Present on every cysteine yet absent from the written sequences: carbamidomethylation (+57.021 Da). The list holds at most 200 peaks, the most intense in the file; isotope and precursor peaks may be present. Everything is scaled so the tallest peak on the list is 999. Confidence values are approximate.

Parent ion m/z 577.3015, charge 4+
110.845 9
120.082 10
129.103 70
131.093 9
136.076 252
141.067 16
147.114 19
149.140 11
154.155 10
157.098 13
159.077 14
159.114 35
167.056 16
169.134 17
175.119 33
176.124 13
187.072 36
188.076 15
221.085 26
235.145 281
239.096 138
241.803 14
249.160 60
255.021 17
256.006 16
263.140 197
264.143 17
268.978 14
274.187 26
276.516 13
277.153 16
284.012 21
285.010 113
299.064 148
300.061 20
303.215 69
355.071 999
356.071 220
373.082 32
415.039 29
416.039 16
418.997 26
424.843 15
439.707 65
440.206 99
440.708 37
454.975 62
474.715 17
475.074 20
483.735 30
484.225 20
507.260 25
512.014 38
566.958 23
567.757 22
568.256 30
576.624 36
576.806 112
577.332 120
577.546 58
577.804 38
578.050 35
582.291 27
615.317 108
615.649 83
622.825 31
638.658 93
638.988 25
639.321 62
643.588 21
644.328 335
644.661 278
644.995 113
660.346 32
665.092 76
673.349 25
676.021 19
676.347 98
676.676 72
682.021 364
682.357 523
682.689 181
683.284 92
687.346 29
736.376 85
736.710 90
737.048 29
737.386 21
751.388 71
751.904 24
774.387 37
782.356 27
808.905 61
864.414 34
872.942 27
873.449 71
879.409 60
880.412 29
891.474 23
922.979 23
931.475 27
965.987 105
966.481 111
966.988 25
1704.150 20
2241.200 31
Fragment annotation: imm Y at 136.076 | y1 at 175.119 | a2 at 235.145 | b2 at 263.140 | b2+i at 264.143 | y2 at 303.215 | y16³⁺ at 582.291 | y17³⁺ at 615.317 | y17³⁺+i at 615.649 | y12²⁺ at 622.825 | y18³⁺ at 644.328 | y18³⁺+i at 644.661 | y18³⁺+2i at 644.995 | y6 at 660.346 | b6-NH3 at 673.349 | y19³⁺ at 682.021 | y19³⁺+i at 682.357 | y19³⁺+2i at 682.689 | y13²⁺ at 687.346 | y20³⁺ at 736.376 | y20³⁺+i at 736.710 | y20³⁺+2i at 737.048 | y20³⁺+3i at 737.386 | y14²⁺ at 751.388 | y7 at 774.387 | y15²⁺ at 808.905 | y16-NH3²⁺ at 864.414 | y16²⁺ at 872.942 | y8 at 873.449 | y18²⁺ at 965.987 | y18²⁺+i at 966.481 | y18²⁺+2i at 966.988
First choice: VYISVQDKEGEKGVNNGGEKR, probability 99%
Modified residues: none
Molecular formula: C97H160N30O35
Monoisotopic mass: 2305.1662 Da
Matched intensity: 48%
Observed mass: 2305.177 Da

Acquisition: Sample: Homo sapiens. Fragmentation used: HCD.